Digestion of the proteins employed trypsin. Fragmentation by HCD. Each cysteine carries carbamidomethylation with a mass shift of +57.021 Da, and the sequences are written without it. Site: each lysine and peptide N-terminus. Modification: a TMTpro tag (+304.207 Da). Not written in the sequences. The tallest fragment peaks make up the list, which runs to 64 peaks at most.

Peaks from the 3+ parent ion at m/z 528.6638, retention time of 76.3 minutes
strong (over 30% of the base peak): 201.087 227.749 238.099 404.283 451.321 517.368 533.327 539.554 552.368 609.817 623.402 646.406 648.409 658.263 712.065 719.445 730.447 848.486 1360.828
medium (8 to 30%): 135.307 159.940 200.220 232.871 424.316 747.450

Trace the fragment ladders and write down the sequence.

For precursor m/z 528.6638 and charge 3+: neutral mass 1582.970 Da.

Reading from the C-terminal end, the y series starts at water plus a proton (19.018):
y1 451.321: +432.303 = K(+304.21)
y2 552.368: +101.047 = T
y3 623.402: +71.034 = A
Final y -> MH+: 960.57 = a stretch that the mass alone does not identify

We read the b series from the N-terminus, starting from a proton (1.007):
b1 404.283: +403.276 = V with the terminal +304.21
b2 517.368: +113.085 = L/I
b3 648.409: +131.041 = M
b4 719.445: +71.036 = A
b5 848.486: +129.041 = E

The complement of y 623.402 lies 113.10 from b 848.486: L/I

The match is VIMAELATK (calculated mass 1582.961 Da). The steps do not tell L from I, so the letters chosen there are not shown by the ladders.

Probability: 99%
Interpreted peaks:
201.087	int AE
404.283	b1
451.321	y1
517.368	b2
552.368	y2
623.402	y3
648.409	b3
719.445	b4
848.486	b5